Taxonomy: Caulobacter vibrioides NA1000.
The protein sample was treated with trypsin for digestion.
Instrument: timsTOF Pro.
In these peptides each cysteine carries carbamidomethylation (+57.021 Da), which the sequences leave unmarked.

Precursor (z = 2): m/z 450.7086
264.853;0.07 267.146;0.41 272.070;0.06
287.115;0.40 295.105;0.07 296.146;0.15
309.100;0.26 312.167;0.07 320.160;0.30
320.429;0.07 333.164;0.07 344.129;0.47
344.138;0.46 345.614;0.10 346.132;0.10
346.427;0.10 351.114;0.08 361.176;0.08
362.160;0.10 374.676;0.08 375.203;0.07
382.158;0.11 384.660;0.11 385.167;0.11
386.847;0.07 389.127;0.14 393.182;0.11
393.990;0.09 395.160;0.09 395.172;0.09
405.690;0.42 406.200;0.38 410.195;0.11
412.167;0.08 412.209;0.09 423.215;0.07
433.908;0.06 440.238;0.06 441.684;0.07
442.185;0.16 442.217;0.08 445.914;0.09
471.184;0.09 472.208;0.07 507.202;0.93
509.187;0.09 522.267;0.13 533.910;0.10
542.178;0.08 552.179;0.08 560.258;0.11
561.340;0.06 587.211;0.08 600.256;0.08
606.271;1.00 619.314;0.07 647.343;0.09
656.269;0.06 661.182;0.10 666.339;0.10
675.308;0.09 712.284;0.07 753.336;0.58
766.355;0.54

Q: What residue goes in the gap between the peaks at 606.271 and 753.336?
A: The difference is 147.065, which corresponds to phenylalanine (F), residue mass 147.068.

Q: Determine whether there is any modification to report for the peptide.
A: No modifications to list.

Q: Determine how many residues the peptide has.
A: A total of 7 residues.

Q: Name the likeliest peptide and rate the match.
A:
  FFVYGMH, firm

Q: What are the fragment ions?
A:
a_2: 267.146
y_2: 287.115
internal VYG: 320.160
y_3: 344.138
y_4: 507.202
y_5: 606.271
y_6: 753.336

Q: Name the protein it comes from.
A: Ribosomal protein L11 methyltransferase (prmA, Q9A838), residues 100 to 106.

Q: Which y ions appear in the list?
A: y2, y3, y4, y5 and y6.

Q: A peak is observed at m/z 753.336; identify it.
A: Ion: y_6. m/z: 753.336. Corresponds to the last 6 residues (FVYGMH), charge 1+.